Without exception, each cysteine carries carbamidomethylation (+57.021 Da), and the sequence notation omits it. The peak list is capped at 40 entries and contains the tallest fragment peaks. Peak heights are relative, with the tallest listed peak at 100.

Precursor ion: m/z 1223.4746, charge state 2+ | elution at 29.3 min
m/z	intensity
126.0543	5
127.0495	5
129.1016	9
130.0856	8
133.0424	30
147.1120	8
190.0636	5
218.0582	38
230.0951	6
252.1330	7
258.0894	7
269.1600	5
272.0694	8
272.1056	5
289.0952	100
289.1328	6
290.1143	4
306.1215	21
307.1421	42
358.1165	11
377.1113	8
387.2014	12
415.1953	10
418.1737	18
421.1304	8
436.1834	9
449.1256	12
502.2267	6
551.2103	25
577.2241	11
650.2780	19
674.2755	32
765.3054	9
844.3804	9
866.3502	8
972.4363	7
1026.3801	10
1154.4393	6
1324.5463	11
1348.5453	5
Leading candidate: CGACPPGYSGN[+0.9840]GIQCTDVDECK
Confidence: 99%
PTMs: deamidation on N11; Elemental formula: C96H148N28O39S4; Calculated mass: 2444.9341 Da; Explained intensity: 78%; Organism: Homo sapiens; Precursor neutral mass: 2444.935 Da
Assignments:
147.1120  y1
307.1421  y2
436.1834  y3
551.2103  y4
650.2780  y5
765.3054  y6
866.3502  y7
1026.3801  y8
1154.4393  y9
1324.5463  y11
218.0582  b2
289.0952  b3
449.1256  b4
129.1016  y1-H2O
130.0856  y1-NH3
289.1328  y2-H2O
290.1143  y2-NH3
418.1737  y3-H2O
133.0424  a1
190.0636  a2
421.1304  a4
230.0951  CP-CO internal
252.1330  PPG internal
258.0894  CP internal
377.1113  CTD internal
415.1953  PPGY internal
502.2267  PPGYS internal
577.2241  PGYSGN[+0.9840] internal

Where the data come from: The sample was taken from Homo sapiens. Recorded for this sample: clinical group: histologically normal; time: adult; material: platelets; extract: basic reversed-phase peptide fractionation; method: basic reversed-phase fractionation, LTQ Orbitrap Velos; fraction: 13. Proteolysis: trypsin. Spectra were acquired by HCD fragmentation.